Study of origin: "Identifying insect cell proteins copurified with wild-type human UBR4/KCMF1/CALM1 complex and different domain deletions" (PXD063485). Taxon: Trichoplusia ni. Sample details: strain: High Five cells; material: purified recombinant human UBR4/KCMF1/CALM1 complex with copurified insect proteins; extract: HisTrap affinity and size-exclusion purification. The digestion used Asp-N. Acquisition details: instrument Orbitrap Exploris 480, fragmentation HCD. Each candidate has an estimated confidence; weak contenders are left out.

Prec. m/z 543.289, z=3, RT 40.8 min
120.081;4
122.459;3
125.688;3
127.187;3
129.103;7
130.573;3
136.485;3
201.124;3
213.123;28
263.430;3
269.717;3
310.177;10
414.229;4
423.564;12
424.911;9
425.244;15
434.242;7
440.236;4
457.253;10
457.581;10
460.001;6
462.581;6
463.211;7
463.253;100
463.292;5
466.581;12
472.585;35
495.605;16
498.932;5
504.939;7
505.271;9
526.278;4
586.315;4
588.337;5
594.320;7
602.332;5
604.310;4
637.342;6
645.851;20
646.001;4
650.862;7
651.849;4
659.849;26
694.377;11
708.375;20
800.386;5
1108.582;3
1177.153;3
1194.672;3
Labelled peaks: 213.123 is y2 +PP | 310.177 is y3 +P | 800.386 is b7 | 586.315 is b10++ +KRS | 659.849 is b11++ +F | 708.375 is b12++ +P | 201.124 is a2 | 120.081 is imm(F)
Best match: DIRTGQEKRSFPPP
Confidence: good
Other possibilities: none close
Monoisotopic mass: 1626.8478 Da | Share of listed intensity explained: 20% | Cleavages seen: 4 of 13 | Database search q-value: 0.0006 | Protein's organism: Trichoplusia ni | Order taken from the database: D1-E7, K8-S10